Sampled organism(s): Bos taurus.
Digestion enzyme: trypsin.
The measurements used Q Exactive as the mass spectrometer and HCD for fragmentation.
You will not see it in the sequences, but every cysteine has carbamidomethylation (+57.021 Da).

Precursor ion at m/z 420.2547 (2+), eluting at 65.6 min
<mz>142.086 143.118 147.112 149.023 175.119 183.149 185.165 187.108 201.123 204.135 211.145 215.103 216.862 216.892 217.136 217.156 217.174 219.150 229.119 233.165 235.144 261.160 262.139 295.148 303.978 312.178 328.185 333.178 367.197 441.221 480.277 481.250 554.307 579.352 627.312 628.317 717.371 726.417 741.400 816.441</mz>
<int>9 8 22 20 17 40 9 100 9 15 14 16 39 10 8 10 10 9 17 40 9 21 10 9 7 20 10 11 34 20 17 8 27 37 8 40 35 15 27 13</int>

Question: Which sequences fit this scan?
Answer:
1) LFVIYGK (very high)

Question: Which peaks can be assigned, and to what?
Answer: y1 at 147.112; y2 at 204.135; y3 at 367.197; y4 at 480.277; y5 at 579.352; y6 at 726.417; b2 at 261.160; y2-NH3 at 187.108; a2 at 233.165
Likely interfering peptide: DVLDVYIEHR (3+), giving y1 at 175.119; b2 at 215.103; y2 at 312.178; b3 at 328.185; y3 at 441.221; y4 at 554.307; y5 at 717.371